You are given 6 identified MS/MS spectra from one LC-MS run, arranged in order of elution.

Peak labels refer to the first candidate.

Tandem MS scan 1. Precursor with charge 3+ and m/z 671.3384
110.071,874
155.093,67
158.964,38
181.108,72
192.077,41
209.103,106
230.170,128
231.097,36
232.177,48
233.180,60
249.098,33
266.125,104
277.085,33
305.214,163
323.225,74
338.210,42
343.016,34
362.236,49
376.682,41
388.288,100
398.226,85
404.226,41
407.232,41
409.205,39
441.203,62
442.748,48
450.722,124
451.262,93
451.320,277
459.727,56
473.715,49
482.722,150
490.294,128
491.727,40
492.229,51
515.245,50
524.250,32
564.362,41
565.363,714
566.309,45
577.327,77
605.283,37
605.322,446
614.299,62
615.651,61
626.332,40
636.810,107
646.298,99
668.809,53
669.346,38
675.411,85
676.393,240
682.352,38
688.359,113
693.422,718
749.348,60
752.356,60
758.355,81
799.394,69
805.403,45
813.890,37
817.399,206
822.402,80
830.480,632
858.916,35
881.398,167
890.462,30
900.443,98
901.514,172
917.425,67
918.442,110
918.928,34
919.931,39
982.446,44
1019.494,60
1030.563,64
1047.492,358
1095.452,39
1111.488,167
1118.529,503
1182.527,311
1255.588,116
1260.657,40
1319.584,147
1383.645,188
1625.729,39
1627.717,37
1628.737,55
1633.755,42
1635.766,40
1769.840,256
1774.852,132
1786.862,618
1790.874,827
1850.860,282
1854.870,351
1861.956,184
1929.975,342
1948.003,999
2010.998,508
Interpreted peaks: [(110.071, "imm H"), (693.422, "y3"), (565.363, "y2"), (830.480, "y4"), (1118.529, "b8-CH4SO"), (605.322, "b3"), (1047.492, "b7-CH4SO"), (1182.527, "b8"), (451.320, "y1"), (676.393, "y3-NH3"), (817.399, "b5-CH4SO"), (1383.645, "b10-CH4SO"), (901.514, "y5"), (881.398, "b5"), (1111.488, "b7"), (305.214, "cleaved tag"), (1319.584, "b9"), (490.294, "b2"), (1255.588, "b9-CH4SO"), (688.359, "b4-CH4SO"), (918.442, "b6-CH4SO"), (451.262, "y5 2+"), (675.411, "y3-H2O"), (577.327, "a3"), (1030.563, "y6"), (752.356, "b4"), (362.236, "b1"), (442.748, "y5-NH3 2+"), (566.309, "y7 2+"), (982.446, "b6"), (1633.755, "y11-NH3"), (407.232, "y4-NH3 2+"), (1260.657, "y8")]
Candidate sequences:
  [+304.2071]-GQDM[+15.9949]ETEAHQNK[+304.2071] (confidence 99%)
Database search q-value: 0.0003

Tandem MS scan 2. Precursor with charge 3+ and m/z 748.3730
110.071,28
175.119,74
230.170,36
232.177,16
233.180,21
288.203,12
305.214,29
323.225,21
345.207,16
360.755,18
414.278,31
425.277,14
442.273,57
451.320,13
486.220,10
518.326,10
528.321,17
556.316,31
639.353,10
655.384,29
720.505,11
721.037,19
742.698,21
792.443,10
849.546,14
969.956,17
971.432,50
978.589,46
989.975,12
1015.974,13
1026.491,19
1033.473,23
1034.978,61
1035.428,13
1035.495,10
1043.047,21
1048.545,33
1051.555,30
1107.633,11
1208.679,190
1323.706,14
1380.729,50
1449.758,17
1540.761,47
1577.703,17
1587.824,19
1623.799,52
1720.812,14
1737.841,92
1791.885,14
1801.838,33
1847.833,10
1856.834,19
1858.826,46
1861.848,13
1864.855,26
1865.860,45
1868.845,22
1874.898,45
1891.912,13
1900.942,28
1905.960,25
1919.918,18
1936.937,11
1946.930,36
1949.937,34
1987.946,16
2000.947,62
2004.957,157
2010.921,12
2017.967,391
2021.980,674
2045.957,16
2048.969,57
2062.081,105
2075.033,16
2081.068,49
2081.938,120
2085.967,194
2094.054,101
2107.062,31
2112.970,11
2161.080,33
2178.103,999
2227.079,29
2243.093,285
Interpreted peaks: [(2243.093, "precursor"), (1208.679, "y7"), (1737.841, "y12-CH4SO"), (175.119, "y1"), (442.273, "b1"), (1623.799, "y11-CH4SO"), (1380.729, "y9"), (971.432, "b6-CH4SO"), (1540.761, "y10"), (978.589, "y5"), (1801.838, "y12"), (414.278, "a1"), (556.316, "b2"), (305.214, "cleaved tag"), (110.071, "imm H"), (742.698, "precursor-NH3 3+"), (1026.491, "b12-NH3 2+"), (360.755, "y3 2+"), (528.321, "a2"), (1323.706, "y8"), (849.546, "y4"), (425.277, "y4 2+"), (1035.428, "b6"), (1891.912, "b11-CH4SO"), (288.203, "y2"), (720.505, "y3"), (1107.633, "y6"), (639.353, "b3-CH4SO")]
Candidate sequences:
  [+304.2071]-HNM[+15.9949]C[+57.0215]GDTEEEK[+304.2071]IR (confidence 90%)
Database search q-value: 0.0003

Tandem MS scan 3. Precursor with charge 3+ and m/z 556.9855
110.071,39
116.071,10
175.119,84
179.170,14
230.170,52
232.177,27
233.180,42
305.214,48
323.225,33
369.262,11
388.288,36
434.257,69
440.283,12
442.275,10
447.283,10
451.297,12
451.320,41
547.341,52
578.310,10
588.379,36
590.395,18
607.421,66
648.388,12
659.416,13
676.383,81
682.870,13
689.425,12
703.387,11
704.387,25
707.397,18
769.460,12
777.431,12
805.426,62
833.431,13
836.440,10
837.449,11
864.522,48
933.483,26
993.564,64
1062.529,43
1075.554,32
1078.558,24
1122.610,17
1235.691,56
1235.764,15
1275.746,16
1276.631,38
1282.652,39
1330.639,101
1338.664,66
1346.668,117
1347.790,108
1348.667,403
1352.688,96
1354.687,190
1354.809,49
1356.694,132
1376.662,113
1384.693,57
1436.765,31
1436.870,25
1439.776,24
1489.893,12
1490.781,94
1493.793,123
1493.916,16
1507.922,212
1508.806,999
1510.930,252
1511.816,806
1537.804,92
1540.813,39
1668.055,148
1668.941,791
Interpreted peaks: [(1668.941, "precursor"), (175.119, "y1"), (676.383, "b3"), (434.257, "b1"), (607.421, "y2"), (993.564, "y5"), (805.426, "b4"), (1235.691, "y7"), (547.341, "b2"), (864.522, "y4"), (305.214, "cleaved tag"), (1062.529, "b6"), (933.483, "b5"), (590.395, "y2-NH3"), (1122.610, "y6"), (777.431, "a4"), (648.388, "a3")]
Candidate sequences:
  [+304.2071]-ELEEQEK[+304.2071]R (confidence 90%)
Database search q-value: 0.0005

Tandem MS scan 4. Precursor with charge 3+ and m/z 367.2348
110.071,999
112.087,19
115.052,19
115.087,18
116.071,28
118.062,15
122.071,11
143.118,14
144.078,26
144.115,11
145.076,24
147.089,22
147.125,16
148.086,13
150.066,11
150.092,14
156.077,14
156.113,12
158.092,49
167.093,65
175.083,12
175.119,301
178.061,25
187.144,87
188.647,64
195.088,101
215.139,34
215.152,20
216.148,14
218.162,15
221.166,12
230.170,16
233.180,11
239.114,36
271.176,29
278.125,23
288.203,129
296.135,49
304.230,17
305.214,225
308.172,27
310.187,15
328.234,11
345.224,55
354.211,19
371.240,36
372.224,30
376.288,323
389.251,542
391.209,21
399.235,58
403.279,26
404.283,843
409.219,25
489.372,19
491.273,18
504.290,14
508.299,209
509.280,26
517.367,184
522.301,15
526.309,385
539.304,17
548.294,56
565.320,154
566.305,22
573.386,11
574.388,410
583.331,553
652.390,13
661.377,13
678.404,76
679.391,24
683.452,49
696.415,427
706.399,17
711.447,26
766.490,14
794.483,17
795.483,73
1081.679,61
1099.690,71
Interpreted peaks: [(110.071, "imm H"), (404.283, "b1"), (583.331, "y5"), (389.251, "y3"), (696.415, "y6"), (574.388, "b3"), (526.309, "y4"), (376.288, "a1"), (175.119, "y1"), (305.214, "cleaved tag"), (508.299, "y4-H2O"), (517.367, "b2"), (565.320, "y5-H2O"), (288.203, "y2"), (195.088, "int GH"), (187.144, "int TL-CO"), (678.404, "y6-H2O"), (1099.690, "precursor"), (167.093, "int GH-CO"), (296.135, "int GHT"), (683.452, "a4"), (158.092, "y1-NH3"), (239.114, "int HT"), (371.240, "y3-H2O"), (215.139, "int TL"), (372.224, "y3-NH3"), (271.176, "y2-NH3"), (308.172, "int LGH"), (711.447, "b4"), (509.280, "y4-NH3"), (409.219, "int LGHT"), (679.391, "y6-NH3"), (278.125, "int GHT-H2O"), (566.305, "y5-NH3"), (112.087, "imm R-NH3"), (489.372, "a2"), (794.483, "b5-H2O")]
Candidate sequences:
  [+304.2071]-VLGHTLR (confidence 99%)
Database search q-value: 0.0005

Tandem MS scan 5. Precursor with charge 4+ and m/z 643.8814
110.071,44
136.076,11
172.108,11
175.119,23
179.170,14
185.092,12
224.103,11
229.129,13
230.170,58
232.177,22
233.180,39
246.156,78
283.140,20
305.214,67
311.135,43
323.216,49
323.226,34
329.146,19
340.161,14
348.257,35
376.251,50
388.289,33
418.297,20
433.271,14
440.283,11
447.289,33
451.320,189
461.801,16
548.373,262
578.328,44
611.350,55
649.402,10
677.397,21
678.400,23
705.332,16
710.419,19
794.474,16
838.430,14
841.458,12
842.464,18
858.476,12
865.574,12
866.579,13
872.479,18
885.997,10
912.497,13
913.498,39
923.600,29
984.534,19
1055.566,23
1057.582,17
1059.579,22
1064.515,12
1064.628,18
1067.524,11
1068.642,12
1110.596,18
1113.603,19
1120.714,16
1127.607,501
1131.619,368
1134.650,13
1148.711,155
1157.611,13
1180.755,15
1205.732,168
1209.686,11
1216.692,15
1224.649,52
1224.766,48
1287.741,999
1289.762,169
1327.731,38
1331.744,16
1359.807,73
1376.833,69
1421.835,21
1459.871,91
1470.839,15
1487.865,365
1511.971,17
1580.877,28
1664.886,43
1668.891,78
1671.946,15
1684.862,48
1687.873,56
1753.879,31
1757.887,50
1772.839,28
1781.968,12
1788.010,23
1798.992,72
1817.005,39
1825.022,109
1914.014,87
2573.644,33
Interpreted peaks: [(548.373, "y2"), (451.320, "y1"), (305.214, "cleaved tag"), (323.216, "y3 2+"), (461.801, "b3 2+"), (433.271, "b1"), (866.579, "b2 M+1"), (865.574, "b2"), (1068.642, "y8-H2O")]
Candidate sequences:
  [+304.2071]-QK[+304.2071]GPQGPGQPSGSLPPK[+304.2071] (confidence 90%)
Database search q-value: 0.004

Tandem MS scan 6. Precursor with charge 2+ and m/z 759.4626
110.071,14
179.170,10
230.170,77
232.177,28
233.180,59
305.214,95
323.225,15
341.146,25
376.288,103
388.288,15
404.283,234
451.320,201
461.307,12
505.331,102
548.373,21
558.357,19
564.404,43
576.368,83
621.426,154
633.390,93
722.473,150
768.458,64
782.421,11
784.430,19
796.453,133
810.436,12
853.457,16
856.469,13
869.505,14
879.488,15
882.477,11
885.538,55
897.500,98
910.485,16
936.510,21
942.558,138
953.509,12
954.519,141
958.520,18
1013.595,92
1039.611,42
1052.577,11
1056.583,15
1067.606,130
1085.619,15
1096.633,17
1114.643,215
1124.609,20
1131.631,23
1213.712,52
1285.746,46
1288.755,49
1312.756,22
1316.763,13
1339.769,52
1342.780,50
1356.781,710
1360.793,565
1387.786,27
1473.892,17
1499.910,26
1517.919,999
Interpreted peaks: [(1517.919, "precursor"), (404.283, "b1"), (1114.643, "y8"), (451.320, "y1"), (621.426, "y3"), (722.473, "y4"), (954.519, "b7"), (942.558, "y6"), (796.453, "b5"), (1067.606, "b8"), (376.288, "a1"), (505.331, "b2"), (897.500, "b6"), (305.214, "cleaved tag"), (633.390, "b4"), (1013.595, "y7"), (576.368, "b3"), (768.458, "a5"), (885.538, "y5"), (564.404, "y2"), (1039.611, "a8"), (548.373, "a3"), (936.510, "b7-H2O"), (558.357, "b3-H2O"), (1096.633, "y8-H2O"), (879.488, "b6-H2O"), (869.505, "a6")]
Candidate sequences:
  [+304.2071]-VTAGYTGIK[+304.2071] (confidence 99%)
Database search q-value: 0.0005

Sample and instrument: The sample analysed here came from Rattus norvegicus. The sample: material: hippocampus; time: aged (70 weeks old at start); tmt mix: ethanol gavage and water gavage rats; fraction: 13. Digest: trypsin. Measured on Q Exactive HF.